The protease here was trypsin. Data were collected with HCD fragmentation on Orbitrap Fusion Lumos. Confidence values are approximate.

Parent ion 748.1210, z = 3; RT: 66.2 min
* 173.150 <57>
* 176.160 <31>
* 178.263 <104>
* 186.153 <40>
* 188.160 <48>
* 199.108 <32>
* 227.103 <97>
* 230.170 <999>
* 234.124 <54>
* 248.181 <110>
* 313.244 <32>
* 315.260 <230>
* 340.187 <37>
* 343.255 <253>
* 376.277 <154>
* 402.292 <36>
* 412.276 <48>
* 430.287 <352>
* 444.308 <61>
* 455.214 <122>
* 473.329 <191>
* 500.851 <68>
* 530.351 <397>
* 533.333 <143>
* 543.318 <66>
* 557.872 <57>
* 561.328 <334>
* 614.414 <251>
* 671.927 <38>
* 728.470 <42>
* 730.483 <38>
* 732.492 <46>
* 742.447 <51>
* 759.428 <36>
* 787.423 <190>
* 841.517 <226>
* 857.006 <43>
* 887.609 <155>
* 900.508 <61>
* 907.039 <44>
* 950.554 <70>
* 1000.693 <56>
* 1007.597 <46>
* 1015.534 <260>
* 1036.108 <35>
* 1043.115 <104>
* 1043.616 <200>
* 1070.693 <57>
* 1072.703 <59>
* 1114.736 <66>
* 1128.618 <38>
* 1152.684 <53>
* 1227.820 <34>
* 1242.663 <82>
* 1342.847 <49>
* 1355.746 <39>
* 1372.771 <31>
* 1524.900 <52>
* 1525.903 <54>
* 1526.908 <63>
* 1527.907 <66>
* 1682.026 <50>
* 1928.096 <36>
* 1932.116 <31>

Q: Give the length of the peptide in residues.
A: Peptide length = 14 residues.

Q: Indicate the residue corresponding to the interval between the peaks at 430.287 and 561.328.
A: The two peaks differ by 131.041; this matches methionine (M), residue mass 131.040.

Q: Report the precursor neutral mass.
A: The neutral mass is 2241.341 Da, from (m/z − 1.00728) × 3.

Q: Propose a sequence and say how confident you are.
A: [+229.1629]-ISMPEIDLNLK[+229.1629]GPK[+229.1629] - firm

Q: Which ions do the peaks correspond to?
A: 376.28 [y(1) +K[+229.1629]]; 473.33 [y(2) +P]; 530.35 [y(3) +G]; 887.61 [y(4) +K[+229.1629]]; 444.31 [y(4)(2+)]; 1000.69 [y(5) +L]; 500.85 [y(5)(2+)]; 1114.74 [y(6) +N]; 557.87 [y(6)(2+)]; 1227.82 [y(7) +L]; 614.41 [y(7)(2+)]; 1342.85 [y(8) +D]; 671.93 [y(8)(2+)]; 728.47 [y(9)(2+) +I]; 1682.03 [y(11) +PE]; 841.52 [y(11)(2+)]; 907.04 [y(12)(2+) +M]; 950.55 [y(13)(2+) +S]; 343.26 [b(1) +[+229.1629]-I]; 430.29 [b(2) +S]; 561.33 [b(3) +M]; 787.42 [b(5) +PE]; 900.51 [b(6) +I]; 1015.53 [b(7) +D]; 1128.62 [b(8) +L]; 1242.66 [b(9) +N]; 1355.75 [b(10) +L]; 857.01 [b(11)(2+) +K[+229.1629]]; 412.28 [b(2)-H2O]; 543.32 [b(3)-H2O]; 315.26 [a(1)]; 402.29 [a(2)]; 533.33 [a(3)]; 759.43 [a(5)]; 742.45 [p-NH3(3+)]; 199.11 [internal-PE-CO]; 227.10 [internal-PE]; 340.19 [internal-PEI]; 455.21 [internal-PEID]; 230.17 [cleaved tag]

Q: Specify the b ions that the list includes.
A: b1, b2, b3, b5, b6, b7, b8, b9, b10 and b11.

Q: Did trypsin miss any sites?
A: Cleavage did not occur after K11; the total is 1.